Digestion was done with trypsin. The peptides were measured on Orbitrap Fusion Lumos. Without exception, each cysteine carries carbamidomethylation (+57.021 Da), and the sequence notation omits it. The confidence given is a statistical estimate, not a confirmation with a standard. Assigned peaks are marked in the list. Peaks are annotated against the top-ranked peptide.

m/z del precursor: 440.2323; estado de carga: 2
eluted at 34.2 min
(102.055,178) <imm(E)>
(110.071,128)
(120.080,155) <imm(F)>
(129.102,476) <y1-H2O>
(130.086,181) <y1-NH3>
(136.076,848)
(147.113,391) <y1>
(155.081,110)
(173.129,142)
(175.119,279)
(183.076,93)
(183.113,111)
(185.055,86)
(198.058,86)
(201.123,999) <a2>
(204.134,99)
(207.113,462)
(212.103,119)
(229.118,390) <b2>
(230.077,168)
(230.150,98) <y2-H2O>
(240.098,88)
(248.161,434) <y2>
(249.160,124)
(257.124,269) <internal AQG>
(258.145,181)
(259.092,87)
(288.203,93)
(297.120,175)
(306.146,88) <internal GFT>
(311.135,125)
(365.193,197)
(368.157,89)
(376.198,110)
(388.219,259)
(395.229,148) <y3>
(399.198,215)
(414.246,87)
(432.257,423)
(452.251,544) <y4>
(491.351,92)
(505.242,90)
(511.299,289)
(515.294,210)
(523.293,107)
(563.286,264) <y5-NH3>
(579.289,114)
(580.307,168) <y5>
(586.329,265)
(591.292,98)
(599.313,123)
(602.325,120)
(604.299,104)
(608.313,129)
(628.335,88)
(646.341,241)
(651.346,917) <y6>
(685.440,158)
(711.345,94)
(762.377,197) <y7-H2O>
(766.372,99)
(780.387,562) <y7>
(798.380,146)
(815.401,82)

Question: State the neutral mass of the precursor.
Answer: Evaluating 2 × (m/z − 1.00728) gives 878.450 Da.

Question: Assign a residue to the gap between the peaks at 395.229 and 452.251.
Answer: The residue matching the gap of 57.022 is glycine (G), residue mass 57.021.

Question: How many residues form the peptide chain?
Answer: 8 amino acid residues.

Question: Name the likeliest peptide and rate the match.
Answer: {"VEAQGFTK": "99%"}

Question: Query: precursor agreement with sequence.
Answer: The m/z calculates to 440.2322, so the error is +0.3 ppm.

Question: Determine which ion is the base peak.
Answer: Ion: a2. m/z: 201.123. Corresponds to the first 2 residues (VE), charge 1+, minus CO.

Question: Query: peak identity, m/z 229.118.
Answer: m/z 229.118 is labelled b2, which refers to the first 2 residues (VE), charge 1+.

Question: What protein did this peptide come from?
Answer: Uncharacterized protein (g.30819, A0A1B6GB43, Cuerna arida), residues 175 to 182.